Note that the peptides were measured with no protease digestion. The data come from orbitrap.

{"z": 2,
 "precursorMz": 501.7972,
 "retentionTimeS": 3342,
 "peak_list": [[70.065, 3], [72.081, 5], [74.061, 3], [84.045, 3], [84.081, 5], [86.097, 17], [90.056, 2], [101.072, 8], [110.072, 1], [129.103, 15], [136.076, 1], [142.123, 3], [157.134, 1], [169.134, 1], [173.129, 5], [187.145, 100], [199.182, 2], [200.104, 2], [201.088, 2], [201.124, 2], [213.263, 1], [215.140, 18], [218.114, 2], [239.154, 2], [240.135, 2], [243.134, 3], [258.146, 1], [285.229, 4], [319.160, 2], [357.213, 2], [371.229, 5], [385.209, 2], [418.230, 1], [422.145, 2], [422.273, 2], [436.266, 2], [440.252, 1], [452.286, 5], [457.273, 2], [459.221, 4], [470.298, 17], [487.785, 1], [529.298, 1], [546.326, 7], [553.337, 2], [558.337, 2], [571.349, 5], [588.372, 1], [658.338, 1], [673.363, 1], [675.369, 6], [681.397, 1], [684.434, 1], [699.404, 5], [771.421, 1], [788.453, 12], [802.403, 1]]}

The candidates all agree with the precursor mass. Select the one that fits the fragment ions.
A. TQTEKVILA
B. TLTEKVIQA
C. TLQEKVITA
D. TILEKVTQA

Choose D, TILEKVTQA. Matching the b and y ions to the spectrum gives 2 for A, 5 for B, 5 for C and 10 for D.

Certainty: 99%
Fragment matches:
immonium V	72.08
a1	74.06
immonium E-H2O	84.05
immonium K-NH3	84.08
immonium L/I	86.10
y1	90.06
immonium Q	101.07
internal VT-CO	173.13
a2	187.15
y2-H2O	200.10
y2-NH3	201.09
internal VT	201.12
b2	215.14
y2	218.11
internal EK-H2O	240.14
internal LE	243.13
internal EK	258.15
y3	319.16
internal EKV	357.21
internal LEK	371.23
y4	418.23
b4	457.27
internal LEKV	470.30
y5-NH3	529.30
y5	546.33
y6-NH3	658.34
y6	675.37
b6	684.43
y7-NH3	771.42
y7	788.45